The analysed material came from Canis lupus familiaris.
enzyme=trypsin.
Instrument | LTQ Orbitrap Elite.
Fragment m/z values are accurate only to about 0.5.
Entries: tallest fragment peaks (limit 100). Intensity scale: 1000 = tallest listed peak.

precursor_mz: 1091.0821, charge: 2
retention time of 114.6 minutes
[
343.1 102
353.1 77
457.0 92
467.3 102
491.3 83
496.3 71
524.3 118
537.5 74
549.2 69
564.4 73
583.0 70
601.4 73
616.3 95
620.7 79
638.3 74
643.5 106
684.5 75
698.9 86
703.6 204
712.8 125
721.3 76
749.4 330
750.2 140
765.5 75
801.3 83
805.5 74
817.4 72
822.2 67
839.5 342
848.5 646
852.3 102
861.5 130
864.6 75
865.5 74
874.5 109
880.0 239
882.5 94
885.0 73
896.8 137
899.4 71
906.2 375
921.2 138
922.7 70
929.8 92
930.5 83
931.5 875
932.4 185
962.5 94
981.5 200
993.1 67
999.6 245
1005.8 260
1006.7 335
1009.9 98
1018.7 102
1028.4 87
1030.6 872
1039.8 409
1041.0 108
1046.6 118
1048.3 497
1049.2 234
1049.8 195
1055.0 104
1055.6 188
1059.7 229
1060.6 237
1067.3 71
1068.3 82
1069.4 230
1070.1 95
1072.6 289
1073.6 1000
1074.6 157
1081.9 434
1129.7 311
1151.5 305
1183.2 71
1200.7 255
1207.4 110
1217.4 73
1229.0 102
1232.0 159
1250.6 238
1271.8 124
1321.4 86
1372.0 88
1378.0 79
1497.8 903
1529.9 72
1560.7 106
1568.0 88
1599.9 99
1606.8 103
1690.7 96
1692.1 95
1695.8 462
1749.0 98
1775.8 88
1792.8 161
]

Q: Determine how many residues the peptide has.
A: Number of residues: 22.

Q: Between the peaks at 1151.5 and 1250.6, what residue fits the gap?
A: The two peaks differ by 99.1; this matches valine (V), residue mass 99.1.

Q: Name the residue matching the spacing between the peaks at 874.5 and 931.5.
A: Observed difference: 57.0. Matching residue: glycine (G). Residue mass: 57.0.

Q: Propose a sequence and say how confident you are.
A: GSILDPTPEAAVVGGNVLTSQR (near certain)

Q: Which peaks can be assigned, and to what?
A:
1497.8	y15
931.5	y9
1030.6	y10
848.5	y17++
1695.8	y17
1081.9	p-H2O++
906.2	y18++
839.5	y17-H2O++
749.4	y15++
1129.7	y11
1151.5	b12
1200.7	y12
1250.6	b13
981.5	b10
932.4	y9 iso1
1271.8	y13
874.5	y8
962.5	y19++
882.5	a9
491.3	y4
684.5	b7
817.4	y7

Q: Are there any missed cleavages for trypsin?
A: No missed sites.